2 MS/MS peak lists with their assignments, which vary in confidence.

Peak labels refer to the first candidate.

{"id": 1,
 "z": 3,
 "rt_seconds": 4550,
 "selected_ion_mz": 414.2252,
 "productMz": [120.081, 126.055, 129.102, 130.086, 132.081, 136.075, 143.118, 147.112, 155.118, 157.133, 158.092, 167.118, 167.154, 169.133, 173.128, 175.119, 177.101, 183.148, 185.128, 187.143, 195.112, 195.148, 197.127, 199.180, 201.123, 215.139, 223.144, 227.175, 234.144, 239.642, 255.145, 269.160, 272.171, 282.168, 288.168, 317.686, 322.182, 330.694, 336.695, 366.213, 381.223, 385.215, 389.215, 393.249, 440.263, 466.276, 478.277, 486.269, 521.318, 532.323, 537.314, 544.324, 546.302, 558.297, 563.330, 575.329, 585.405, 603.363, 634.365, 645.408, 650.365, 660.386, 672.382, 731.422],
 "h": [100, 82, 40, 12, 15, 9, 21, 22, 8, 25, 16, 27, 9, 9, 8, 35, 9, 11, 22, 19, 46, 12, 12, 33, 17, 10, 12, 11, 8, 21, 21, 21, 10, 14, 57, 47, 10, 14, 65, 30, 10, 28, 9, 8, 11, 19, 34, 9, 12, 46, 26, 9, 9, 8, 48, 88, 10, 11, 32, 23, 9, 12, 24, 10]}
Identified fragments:
147.11: y1+ +K
234.14: y2+ +S
660.39: y7+
330.69: y7++
129.10: y1-H2O+
130.09: y1-NH3+
322.18: y7-NH3++
201.12: a2+
Candidate: EVSPAPAVAGQSK (likely)

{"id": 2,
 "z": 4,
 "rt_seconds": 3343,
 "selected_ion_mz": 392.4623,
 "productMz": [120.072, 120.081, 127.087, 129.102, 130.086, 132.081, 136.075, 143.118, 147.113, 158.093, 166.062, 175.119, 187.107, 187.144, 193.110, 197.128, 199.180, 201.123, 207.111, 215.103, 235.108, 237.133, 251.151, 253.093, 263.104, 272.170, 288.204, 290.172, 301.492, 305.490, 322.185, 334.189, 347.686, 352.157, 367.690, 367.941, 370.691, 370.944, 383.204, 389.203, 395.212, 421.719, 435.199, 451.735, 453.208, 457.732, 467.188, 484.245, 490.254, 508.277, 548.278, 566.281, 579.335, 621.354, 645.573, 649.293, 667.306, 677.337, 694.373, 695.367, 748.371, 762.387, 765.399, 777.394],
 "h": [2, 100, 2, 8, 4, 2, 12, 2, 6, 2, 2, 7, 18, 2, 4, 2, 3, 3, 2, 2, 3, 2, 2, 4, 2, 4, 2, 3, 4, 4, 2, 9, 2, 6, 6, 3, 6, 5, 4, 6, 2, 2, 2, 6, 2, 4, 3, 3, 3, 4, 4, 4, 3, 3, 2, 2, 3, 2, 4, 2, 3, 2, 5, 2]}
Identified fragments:
147.11: y1+ +K
197.13: y3++ +FV
508.28: y4+ +D
694.37: y5+ +W
347.69: y5++
765.40: y6+ +A
383.20: y6++
129.10: y1-H2O+
130.09: y1-NH3+
490.25: y4-H2O+
677.34: y5-NH3+
748.37: y6-NH3+
235.11: int(DF-CO)
251.15: int(HL)
263.10: int(DF)
120.08: F immonium
695.37: y5+ 13C
Candidate: HFPGHLLAWDFVK (very likely)

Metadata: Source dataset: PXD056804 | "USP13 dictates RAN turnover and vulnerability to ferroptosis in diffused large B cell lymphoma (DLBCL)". The sample was prepared from Homo sapiens. Sample conditions: strain: HEK293T; material: cells; genotype: empty vector; medium: DMEM with 10% fetal bovine serum; time: 48 h after transfection. Proteins were proteolysed with trypsin. Acquired on Q Exactive with HCD.